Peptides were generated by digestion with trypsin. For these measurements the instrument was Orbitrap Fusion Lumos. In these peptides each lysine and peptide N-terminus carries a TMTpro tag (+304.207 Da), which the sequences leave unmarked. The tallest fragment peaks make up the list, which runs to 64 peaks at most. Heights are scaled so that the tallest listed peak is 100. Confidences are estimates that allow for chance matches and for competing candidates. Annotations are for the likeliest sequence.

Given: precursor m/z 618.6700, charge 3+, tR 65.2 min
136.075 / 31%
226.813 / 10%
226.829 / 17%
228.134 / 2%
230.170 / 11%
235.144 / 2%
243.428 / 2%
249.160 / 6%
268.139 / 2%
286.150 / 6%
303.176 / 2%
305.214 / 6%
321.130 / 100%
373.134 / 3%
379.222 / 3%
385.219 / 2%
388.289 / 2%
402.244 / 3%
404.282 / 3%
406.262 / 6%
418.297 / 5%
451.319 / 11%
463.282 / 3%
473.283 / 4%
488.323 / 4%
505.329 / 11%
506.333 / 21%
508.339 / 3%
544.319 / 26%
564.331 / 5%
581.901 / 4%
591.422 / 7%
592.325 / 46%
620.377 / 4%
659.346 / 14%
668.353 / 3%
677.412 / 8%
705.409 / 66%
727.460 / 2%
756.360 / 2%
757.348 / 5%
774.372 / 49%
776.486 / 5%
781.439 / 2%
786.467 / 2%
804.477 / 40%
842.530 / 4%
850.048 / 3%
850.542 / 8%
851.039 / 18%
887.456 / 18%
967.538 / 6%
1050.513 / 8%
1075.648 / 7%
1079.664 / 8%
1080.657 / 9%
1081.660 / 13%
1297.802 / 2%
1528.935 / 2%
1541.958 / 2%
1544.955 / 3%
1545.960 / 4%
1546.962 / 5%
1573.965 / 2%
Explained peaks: Imm-Y at 136.08 | int(VQ) at 228.13 | y2-NH3 at 286.15 | y2 at 303.18 | intact tag at 305.21 | int(N(deam)DAA) at 373.13 | y3-NH3 at 385.22 | y3 at 402.24 | b1 at 406.26 | b2 at 463.28 | y4 at 473.28 | y5 at 544.32 | a3 at 564.33 | b3 at 592.33 | y6 at 659.35 | a4 at 677.41 | b4 at 705.41 | y7-H2O at 756.36 | y7-NH3 at 757.35 | y7 at 774.37 | a5 at 776.49 | b5-H2O at 786.47 | b5 at 804.48 | y8 at 887.46 | b6 at 967.54 | y9 at 1050.51
Peptide call: TGELVYLN(deam)DAAVQR (99%)
Mods: deamidation on N8; Monoisotopic mass: 1852.9855 Da; Explained intensity: 53%; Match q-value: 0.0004; Protein's organism: Bdellovibrio bacteriovorus; Observed mass: 1852.988 Da; Stretches of unproven order: Q13-R14